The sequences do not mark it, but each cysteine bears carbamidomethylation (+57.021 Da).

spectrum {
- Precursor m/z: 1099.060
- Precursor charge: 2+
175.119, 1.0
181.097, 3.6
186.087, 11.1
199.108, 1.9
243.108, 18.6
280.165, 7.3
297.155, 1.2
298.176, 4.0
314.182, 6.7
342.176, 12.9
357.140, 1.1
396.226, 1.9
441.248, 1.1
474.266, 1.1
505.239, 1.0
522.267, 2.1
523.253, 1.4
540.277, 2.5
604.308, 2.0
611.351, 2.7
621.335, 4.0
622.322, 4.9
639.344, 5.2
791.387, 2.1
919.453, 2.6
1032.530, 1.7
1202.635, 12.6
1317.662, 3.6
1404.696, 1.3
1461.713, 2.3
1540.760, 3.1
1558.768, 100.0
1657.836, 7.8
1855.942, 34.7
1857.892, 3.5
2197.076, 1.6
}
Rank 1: NAGVPTVPGSDGLLQSTEEAVR, 99%
Elemental formula: C92H153N27O35; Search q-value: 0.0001; Residues whose order the peaks leave open: N1-A2, P5-T6, G12-L13, S16-E18, E19-V21
Peak assignments: 175.119: y1; 474.266: y4; 791.387: y7; 919.453: y8; 1032.530: y9; 1202.635: y11; 1317.662: y12; 1404.696: y13; 1461.713: y14; 1558.768: y15; 1657.836: y16; 1855.942: y18; 186.087: b2; 243.108: b3; 342.176: b4; 540.277: b6; 639.344: b7; 1540.760: y15-H2O; 522.267: b6-H2O; 523.253: b6-NH3; 621.335: b7-H2O; 622.322: b7-NH3; 314.182: a4; 611.351: a7; 181.097: internal-PT-H2O; 199.108: internal-PT; 280.165: internal-VPT-H2O; 298.176: internal-VPT; 357.140: internal-PGSD

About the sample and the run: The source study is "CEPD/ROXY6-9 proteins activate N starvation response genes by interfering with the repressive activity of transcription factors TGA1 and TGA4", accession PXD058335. Sample species: Arabidopsis thaliana. Conditions of this sample: strain: Col-0; material: root; treatment: biotin 150 µM, 1 h; extract: streptavidin pull-down of biotinylated proteins. Protease for the digest: trypsin. Tandem mass spectra were obtained on Q Exactive HF. Note that fragments of known charge are reported as if singly charged.